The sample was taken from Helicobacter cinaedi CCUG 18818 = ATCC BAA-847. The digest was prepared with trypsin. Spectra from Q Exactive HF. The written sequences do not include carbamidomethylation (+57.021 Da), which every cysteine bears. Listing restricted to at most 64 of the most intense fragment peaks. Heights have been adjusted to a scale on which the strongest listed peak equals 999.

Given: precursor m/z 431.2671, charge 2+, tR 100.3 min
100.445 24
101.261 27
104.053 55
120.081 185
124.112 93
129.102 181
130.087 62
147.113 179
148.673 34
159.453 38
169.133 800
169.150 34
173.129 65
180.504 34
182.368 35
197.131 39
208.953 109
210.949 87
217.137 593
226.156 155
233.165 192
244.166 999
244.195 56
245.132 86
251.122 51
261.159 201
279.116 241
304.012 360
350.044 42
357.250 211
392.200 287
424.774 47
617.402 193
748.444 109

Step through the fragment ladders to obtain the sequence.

At charge 2+, a precursor m/z of 431.2671 gives a neutral mass of 860.520 Da.

y ladder as read from the C-terminus, with water plus a proton (19.018) as the base:
y1 147.113: +128.095 = K
y2 244.166: +97.053 = P
y3 357.250: +113.084 = L/I
y5 617.402: +260.152 = a gap consistent with F + L/I
y6 748.444: +131.042 = M
Delta (MH+ - last y): 113.08 = L/I

From the N-terminus, the b series, with one proton (1.007) as its origin:
b2 245.132: +244.125 = a gap consistent with F + P, or L/I + M
b3 392.200: +147.068 = F

Between the cleavages of b 392.200 and y 357.250, by the precursor mass: 113.08 = L/I

The peptide in the match is IMFILPK, at 860.519 Da by calculation. Note that the steps do not separate L from I.

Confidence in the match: 99%
Fragment matches: imm M at 104.053, imm F at 120.081, y1-H2O+ at 129.102, y1-NH3+ at 130.087, y1+ at 147.113, a2+ at 217.137, y2-H2O+ at 226.156, int FI-CO at 233.165, y2+ at 244.166, b2+ at 245.132, int MF-CO at 251.122, int FI at 261.159, int MF at 279.116, y3+ at 357.250, b3+ at 392.200, y5+ at 617.402, y6+ at 748.444